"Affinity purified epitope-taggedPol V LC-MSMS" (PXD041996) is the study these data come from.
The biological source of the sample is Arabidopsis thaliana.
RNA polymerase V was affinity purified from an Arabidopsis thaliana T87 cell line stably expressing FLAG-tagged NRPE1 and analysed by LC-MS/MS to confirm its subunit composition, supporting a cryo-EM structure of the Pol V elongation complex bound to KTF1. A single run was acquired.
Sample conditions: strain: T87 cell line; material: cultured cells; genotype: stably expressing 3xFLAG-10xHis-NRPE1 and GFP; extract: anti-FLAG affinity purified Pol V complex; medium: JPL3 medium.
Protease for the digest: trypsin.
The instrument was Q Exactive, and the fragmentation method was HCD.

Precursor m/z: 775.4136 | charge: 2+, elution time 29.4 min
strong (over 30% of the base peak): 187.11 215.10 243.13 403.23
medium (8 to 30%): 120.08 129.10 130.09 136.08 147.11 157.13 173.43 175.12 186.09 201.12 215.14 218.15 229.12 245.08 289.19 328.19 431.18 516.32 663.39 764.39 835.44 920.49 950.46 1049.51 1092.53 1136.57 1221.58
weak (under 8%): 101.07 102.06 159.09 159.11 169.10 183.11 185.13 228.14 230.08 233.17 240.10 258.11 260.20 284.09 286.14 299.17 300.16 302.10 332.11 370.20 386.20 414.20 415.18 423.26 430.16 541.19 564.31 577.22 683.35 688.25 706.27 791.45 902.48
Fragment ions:
imm(E)	102.06
y1-H2O	129.10
y1-NH3	130.09
imm(Y)	136.08
y1	147.11
a2	157.13
b2	185.13
y2	260.20
b3	299.17
a4	386.20
b4	414.20
y3	423.26
y11++	683.35
Top hit: AINDLDKELDYLK
Assignment confidence: 75%
Close rivals: none of these (25%)
Neutral mass: 1548.813 Da